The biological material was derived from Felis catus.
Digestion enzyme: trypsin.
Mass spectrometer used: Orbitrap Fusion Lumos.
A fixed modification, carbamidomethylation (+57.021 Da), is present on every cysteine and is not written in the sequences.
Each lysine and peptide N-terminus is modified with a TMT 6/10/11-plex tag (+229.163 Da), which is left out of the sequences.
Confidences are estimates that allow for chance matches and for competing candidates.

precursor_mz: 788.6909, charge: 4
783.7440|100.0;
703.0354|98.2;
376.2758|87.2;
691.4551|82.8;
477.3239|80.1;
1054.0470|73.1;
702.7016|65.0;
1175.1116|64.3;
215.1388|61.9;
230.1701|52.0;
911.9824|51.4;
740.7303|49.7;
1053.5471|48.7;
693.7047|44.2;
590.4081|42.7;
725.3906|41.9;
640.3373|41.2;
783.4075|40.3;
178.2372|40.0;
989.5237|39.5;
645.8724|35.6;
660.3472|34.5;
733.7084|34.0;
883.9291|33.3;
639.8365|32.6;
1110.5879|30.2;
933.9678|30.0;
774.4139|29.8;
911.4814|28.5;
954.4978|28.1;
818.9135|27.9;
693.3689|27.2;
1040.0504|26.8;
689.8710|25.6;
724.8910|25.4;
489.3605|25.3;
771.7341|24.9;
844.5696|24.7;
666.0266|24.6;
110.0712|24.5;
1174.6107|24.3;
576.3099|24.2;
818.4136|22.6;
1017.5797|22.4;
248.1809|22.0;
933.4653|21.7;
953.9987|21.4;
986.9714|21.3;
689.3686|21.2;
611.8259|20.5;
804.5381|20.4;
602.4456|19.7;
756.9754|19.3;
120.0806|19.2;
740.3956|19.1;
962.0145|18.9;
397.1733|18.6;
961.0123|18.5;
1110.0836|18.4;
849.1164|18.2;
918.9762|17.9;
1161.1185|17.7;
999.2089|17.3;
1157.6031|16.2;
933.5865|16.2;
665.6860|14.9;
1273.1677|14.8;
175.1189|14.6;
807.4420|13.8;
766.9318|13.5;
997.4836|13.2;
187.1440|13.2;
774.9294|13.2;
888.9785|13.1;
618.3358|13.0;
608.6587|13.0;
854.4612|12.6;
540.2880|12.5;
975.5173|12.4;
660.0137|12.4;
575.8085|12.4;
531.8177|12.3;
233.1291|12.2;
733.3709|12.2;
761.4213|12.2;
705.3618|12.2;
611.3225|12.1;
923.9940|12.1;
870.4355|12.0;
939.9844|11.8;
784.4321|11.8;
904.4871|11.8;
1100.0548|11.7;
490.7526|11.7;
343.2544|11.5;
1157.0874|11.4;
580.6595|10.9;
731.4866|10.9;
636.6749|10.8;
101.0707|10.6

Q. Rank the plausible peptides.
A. KQEFEDERDSLAAQLEITLTK (confidence 0.99)

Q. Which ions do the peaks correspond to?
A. 783.7440 is b16+++ iso1 | 703.0354 is b14+++ iso1 | 376.2758 is y1 | 691.4551 is y4 | 477.3239 is y2 | 1054.0470 is b14++ iso1 | 702.7016 is b14+++ | 1175.1116 is b16++ iso1 | 230.1701 is intact tag | 740.7303 is b15+++ iso1 | 1053.5471 is b14++ | 590.4081 is y3 | 783.4075 is b16+++ | 989.5237 is b13++ | 1110.5879 is b15++ iso1 | 954.4978 is b12++ iso1 | 1174.6107 is b16++ | 953.9987 is b12++ | 804.5381 is y5 | 120.0806 is F immonium | 740.3956 is b15+++ | 1110.0836 is b15++ | 933.5865 is y6 | 1273.1677 is b18-NH3++ | 618.3358 is b6++ | 660.0137 is b13+++ | 784.4321 is precursor-NH3++++ | 101.0707 is Q immonium

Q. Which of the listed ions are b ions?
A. b6, b12, b13, b14, b15 and b16.

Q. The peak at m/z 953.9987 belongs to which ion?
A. m/z 953.9987: b12++, the first 12 residues (KQEFEDERDSLA), charge 2+.

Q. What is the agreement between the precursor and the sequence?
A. Theoretical m/z 788.6918; mass error -1.1 ppm.

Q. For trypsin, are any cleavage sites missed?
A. The sequence shows 2: after K1 and R8.